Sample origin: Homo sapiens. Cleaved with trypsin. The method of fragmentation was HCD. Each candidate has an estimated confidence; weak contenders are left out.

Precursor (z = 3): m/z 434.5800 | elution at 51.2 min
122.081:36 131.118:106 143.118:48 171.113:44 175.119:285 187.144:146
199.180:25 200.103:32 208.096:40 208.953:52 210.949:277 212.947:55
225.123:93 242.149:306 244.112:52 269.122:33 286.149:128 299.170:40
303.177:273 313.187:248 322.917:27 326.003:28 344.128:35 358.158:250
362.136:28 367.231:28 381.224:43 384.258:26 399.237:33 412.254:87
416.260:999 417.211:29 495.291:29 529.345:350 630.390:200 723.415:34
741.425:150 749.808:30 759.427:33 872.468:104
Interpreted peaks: 416.260 = y3+, 529.345 = y4+, 242.149 = b2+, 175.119 = y1+, 303.177 = y2+, 313.187 = b3+, 630.390 = y5+, 741.425 = y6-H2O+, 286.149 = y2-NH3+, 872.468 = y7-H2O+, 225.123 = b2-NH3+, 412.254 = b4+, 143.118 = int AV-CO, 171.113 = int AV, 299.170 = int QAV, 344.128 = int MET-H2O, 399.237 = y3-NH3+, 759.427 = y6+, 200.103 = int QA, 362.136 = int MET, 384.258 = a4+
Peptide matches: {"LQAVMETLLQR": 0.99}
Calculated monoisotopic mass: 1300.7173 Da
Precursor error: +0.7 ppm
Intensity explained: 73%
Cleavages seen: 9 of 10
Protein's organism: Homo sapiens